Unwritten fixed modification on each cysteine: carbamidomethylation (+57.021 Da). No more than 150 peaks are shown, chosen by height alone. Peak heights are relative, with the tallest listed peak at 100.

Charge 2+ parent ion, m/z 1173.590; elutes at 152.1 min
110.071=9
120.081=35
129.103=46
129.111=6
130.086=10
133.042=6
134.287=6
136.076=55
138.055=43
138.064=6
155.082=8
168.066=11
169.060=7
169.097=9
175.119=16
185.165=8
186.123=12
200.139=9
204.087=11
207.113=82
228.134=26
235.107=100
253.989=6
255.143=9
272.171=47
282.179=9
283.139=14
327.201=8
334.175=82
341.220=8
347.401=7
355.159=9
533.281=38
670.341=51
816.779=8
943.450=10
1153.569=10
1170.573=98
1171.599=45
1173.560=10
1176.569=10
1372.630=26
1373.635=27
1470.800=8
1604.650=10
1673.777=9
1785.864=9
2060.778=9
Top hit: SFVLNLGKDSN[Deamidated]NLCLHFNPR
Confidence in the match: 0.99
Chemical formula: C103H160N30O31S; Calculated mass: 2345.1587 Da; Explained intensity: 67%; Organism: Homo sapiens; Neutral mass: 2345.165 Da; Order taken from the database: S1-F2, L4-N5, L6-D9, S10-N11, N12-L13, C14-L15, F17-N18
Labelled peaks: 235.11 b_2, 1170.57 y_9, 334.18 b_3, 207.11 a_2, 670.34 y_5, 272.17 y_2, 533.28 y_4, 120.08 imm(F), 1373.64 y_11 isotope, 228.13 internal-LN, 1372.63 y_11, 175.12 y_1, 186.12 internal-GK, 1176.57 b_11, 1153.57 y_9-NH3, 943.45 y_7, 255.14 y_2-NH3, 1785.86 y_15, 200.14 internal-LN-CO, 110.07 imm(H), 327.20 internal-VLN, 341.22 internal-LNL, 129.11 imm(R), 133.04 imm(C(cam))

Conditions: Organism: Homo sapiens. Conditions of this sample: material: primary fibroblasts; treatment: untreated control; extract: cytoplasmic fraction; method: LC-MS/MS data-dependent, Q Exactive, label-free. Digested with trypsin. Ion dissociation was performed by HCD.